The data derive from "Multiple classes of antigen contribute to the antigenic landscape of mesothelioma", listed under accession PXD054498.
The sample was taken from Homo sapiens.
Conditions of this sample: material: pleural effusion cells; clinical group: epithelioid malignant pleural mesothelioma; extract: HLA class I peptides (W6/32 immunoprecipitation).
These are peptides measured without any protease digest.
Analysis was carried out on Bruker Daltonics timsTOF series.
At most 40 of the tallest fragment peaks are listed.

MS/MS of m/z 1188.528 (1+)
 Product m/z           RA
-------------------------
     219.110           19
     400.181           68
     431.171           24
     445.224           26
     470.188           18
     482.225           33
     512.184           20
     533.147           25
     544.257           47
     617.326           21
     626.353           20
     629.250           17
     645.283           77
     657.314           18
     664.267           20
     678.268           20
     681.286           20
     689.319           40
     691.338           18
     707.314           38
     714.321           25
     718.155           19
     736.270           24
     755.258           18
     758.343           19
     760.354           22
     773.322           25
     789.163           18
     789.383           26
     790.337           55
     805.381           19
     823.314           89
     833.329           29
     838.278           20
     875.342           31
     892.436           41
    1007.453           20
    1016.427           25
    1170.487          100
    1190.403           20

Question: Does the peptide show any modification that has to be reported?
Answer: Modifications to report: none.

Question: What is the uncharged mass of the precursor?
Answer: The value is 1187.521 Da, the product of (m/z − 1.00728) and 1.

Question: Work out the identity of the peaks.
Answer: 482.225 -> y4, 645.283 -> y5 +Y, 431.171 -> b4, 544.257 -> b5 +I, 707.314 -> b6 +Y, 892.436 -> b8 +KG, 1007.453 -> b9 +D, 689.319 -> b6-18

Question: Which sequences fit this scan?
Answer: EETAIYKGDY
Confidence in the match: firm, 99%

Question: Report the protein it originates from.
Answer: Probable E3 ubiquitin-protein ligase HERC3 (HERC3, Q15034), residues 946 to 955.

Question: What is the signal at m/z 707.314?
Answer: m/z 707.314 corresponds to b6, i.e. the first 6 residues (EETAIY), charge 1+.

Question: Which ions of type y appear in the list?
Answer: y4 and y5.